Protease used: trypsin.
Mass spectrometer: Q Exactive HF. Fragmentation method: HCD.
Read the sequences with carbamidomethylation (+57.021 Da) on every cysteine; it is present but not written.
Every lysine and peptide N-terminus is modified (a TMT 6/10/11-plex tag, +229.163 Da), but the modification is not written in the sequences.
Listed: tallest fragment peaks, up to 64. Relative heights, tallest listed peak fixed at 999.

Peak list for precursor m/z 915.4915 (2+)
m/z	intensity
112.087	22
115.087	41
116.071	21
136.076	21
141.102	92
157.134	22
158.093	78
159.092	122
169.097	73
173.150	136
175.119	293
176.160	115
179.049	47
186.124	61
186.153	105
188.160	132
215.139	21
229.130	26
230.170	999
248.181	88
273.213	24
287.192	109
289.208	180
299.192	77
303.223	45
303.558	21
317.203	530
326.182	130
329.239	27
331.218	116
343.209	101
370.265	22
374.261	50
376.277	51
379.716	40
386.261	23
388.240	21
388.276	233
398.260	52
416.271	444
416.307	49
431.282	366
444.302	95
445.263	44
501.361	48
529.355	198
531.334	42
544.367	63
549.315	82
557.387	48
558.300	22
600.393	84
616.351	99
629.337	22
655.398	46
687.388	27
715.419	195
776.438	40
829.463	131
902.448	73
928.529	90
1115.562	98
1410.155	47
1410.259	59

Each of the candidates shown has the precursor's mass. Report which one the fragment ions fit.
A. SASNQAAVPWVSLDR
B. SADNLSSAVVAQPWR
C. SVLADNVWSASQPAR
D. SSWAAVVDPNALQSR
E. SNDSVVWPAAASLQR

C, namely SVLADNVWSASQPAR.

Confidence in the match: very high
Annotated peaks: imm(R-17) at 112.09, internal PA-28 at 141.10, y1-17 at 158.09, imm(W) at 159.09, internal PA at 169.10, y1 at 175.12, y2-17 at 229.13, whole tag at 230.17, a1 at 289.21, b1 at 317.20, y3-17 at 326.18, y3 at 343.21, a2 at 388.28, b2-18 at 398.26, b2 at 416.27, a3 at 501.36, b3 at 529.36, y5 at 558.30, b4 at 600.39, y6 at 629.34, b5 at 715.42, b6 at 829.46, y8 at 902.45, b7 at 928.53, y10 at 1115.56